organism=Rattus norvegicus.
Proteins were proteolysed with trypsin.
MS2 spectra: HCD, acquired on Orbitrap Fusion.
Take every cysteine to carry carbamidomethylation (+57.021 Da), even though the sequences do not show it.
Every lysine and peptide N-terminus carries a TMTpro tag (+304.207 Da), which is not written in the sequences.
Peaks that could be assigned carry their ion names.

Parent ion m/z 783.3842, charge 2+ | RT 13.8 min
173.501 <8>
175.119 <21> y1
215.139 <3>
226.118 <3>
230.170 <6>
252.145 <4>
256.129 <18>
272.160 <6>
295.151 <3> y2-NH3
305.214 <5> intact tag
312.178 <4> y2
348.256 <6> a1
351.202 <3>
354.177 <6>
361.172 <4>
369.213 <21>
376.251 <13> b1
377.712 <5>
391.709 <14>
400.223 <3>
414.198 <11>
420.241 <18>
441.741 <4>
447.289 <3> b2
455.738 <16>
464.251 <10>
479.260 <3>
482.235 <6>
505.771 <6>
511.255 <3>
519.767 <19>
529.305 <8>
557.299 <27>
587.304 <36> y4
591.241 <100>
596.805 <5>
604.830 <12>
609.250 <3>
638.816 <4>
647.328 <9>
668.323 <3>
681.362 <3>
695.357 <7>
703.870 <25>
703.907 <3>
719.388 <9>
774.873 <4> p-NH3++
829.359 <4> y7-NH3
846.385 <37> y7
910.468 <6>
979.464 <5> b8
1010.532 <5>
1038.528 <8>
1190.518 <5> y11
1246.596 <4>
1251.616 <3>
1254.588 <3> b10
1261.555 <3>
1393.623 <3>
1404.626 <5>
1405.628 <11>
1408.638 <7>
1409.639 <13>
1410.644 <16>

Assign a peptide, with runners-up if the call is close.
AAGTDGSDFQHR
Conf.: 0.99